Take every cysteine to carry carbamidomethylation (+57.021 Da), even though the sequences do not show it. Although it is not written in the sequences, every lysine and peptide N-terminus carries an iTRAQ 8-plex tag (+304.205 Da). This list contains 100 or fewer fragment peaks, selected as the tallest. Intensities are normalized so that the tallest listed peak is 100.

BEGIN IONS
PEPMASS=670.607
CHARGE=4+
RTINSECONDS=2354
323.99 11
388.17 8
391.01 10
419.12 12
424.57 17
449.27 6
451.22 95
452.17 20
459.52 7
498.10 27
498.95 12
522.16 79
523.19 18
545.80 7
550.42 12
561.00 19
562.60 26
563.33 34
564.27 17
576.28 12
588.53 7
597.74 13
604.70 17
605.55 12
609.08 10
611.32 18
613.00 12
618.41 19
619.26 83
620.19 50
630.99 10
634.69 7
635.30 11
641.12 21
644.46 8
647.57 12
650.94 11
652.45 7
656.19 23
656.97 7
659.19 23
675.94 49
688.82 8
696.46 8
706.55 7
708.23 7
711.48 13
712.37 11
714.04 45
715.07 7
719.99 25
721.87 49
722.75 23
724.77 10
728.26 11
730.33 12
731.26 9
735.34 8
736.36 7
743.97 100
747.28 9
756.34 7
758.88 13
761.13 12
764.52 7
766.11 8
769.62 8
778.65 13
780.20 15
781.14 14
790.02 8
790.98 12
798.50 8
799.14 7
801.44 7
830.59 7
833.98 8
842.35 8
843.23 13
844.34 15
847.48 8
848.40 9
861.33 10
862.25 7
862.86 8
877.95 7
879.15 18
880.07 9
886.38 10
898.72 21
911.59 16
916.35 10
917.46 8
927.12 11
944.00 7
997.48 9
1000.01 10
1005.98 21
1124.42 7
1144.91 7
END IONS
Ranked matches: {"DPAFLFEILDEEEASFAK": "99%"}
PTMs: only the fixed ones | Monoisotopic mass: 2678.3941 Da | Intensity explained: 24% | Bond coverage: 11 of 17 | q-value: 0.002 | Source protein: Alanine--tRNA ligase, mitochondrial (ALA1, P40825) | Observed mass: 2678.399 Da | Residues whose order the peaks leave open: D1-F4, D10-E13
What each peak is:
ion	m/z
y1	451.22
y1 isotope	452.17
y2	522.16
y2 isotope	523.19
y3-NH3	652.45
b9++	675.94
y10++	721.87
b4	735.34
y4	756.34
y11++	778.65
y12++	843.23
b5	848.40
b13++	927.12
b15++	1005.98

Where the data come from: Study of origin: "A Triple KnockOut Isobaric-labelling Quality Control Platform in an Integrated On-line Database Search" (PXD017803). This one is from Saccharomyces cerevisiae. Yeast digests labelled with TMTpro following the SL-TMT protocol; analysed on Orbitrap Fusion/Fusion Lumos by real-time search SPS-MS3 or high-resolution MS2. Proteolytic enzyme: trypsin. Ions fragmented via CID. Fragment m/z values are accurate only to about 0.5.